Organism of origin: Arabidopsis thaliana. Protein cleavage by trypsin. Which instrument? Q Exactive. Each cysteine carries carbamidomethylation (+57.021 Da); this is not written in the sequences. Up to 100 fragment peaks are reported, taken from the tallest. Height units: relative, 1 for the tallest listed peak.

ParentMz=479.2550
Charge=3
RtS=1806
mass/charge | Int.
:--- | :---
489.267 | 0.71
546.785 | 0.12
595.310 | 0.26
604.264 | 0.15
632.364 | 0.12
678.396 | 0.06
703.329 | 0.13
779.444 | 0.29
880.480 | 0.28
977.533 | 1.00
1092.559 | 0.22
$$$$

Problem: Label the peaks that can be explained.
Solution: {"977.533": "y8", "489.267": "y8++", "880.480": "y7", "595.310": "y10++", "1092.559": "y9", "604.264": "internal PTFEE", "703.329": "internal PTFEEV", "546.785": "y9++", "632.364": "y5"}

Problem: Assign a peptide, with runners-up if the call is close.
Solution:
1. FVPDPTFEEVKK	99%

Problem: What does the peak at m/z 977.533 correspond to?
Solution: m/z 977.533 is identified as y8, representing the last 8 residues (PTFEEVKK), charge 1+.

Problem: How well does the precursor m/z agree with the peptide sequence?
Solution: Referenced to the computed m/z of 479.2538, the error is +2.6 ppm.